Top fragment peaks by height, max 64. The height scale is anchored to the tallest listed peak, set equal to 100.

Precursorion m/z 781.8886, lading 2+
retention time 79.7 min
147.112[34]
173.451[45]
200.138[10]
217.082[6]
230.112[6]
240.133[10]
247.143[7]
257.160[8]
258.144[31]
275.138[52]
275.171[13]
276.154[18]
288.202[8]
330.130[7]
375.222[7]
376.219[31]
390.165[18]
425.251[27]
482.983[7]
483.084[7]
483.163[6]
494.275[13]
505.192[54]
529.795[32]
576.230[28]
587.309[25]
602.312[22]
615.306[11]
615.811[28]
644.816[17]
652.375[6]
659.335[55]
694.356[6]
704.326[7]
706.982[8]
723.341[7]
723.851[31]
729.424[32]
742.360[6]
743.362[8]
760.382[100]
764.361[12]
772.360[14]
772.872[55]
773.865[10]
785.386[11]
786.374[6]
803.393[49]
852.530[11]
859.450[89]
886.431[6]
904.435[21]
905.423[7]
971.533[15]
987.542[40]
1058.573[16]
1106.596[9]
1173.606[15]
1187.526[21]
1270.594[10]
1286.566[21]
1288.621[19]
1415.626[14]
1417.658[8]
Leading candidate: (fo)-FVDDAKVTGPETQK 0.85 / none of these 0.15
Modified residues: formylation on the N-terminus; Molecular formula: C68H107N17O25; Precursor mass error: +0.2 ppm; Intensity explained: 66%; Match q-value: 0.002
Marked peaks: 147.112: y1+, 275.171: y2+, 376.219: y3+, 602.312: y5+, 659.335: y6+, 760.382: y7+, 859.450: y8+, 987.542: y9+, 494.275: y9++, 1058.573: y10+, 529.795: y10++, 1173.606: y11+, 587.309: y11++, 694.356: y13++, 275.138: b2+, 390.165: b3+, 505.192: b4+, 576.230: b5+, 704.326: b6+, 803.393: b7+, 904.435: b8+, 257.160: y2-H2O+, 258.144: y2-NH3+, 743.362: y7-NH3+, 785.386: b7-H2O+, 786.374: b7-NH3+, 886.431: b8-H2O+, 1270.594: b12-H2O+, 247.143: a2+, 772.872: prec-H2O++, 200.138: AK internal, 230.112: TQ internal, 330.130: VDD internal

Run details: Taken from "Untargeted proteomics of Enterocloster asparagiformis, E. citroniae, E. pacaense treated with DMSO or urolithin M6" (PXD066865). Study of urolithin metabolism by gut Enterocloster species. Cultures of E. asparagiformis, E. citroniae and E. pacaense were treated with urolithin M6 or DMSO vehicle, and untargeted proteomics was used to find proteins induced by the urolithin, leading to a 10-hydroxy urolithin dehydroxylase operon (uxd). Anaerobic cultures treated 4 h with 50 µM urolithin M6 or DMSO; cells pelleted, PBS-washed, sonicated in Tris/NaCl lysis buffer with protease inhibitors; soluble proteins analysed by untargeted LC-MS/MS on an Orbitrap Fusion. Experimental condition: material: cell lysate; treatment: vehicle (DMSO); time: 4 h. The proteins underwent trypsin digestion. Measured on Orbitrap Fusion.